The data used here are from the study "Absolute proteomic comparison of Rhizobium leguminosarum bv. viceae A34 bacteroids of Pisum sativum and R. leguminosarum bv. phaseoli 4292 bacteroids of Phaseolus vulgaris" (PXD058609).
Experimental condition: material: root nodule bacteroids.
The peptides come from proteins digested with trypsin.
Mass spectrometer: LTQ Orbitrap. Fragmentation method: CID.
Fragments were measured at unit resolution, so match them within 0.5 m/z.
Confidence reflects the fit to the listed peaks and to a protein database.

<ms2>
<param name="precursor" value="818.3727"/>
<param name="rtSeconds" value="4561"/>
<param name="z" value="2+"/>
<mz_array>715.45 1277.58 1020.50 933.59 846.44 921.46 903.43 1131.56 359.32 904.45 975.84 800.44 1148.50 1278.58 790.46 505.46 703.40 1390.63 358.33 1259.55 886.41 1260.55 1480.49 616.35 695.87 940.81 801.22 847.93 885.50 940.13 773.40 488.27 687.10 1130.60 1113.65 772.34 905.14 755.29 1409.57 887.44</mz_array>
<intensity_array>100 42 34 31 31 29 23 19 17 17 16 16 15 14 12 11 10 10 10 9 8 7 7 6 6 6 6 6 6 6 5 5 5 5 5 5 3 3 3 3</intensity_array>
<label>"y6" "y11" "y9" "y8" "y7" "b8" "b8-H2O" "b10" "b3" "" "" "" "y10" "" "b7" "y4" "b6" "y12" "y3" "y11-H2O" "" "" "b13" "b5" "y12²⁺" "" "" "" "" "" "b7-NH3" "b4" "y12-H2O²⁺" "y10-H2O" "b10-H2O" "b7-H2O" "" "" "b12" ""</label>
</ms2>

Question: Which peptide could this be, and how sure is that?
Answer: NMIEQSSMPIFMAH
Certainty: 0.99

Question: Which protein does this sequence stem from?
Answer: Universal stress protein (E0H31_09550, A0A8G2MT15, Rhizobium leguminosarum), residues 264 to 277; number of other genes with the same peptide: 1.

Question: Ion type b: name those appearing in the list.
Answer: b3, b4, b5, b6, b7, b8, b10, b12 and b13.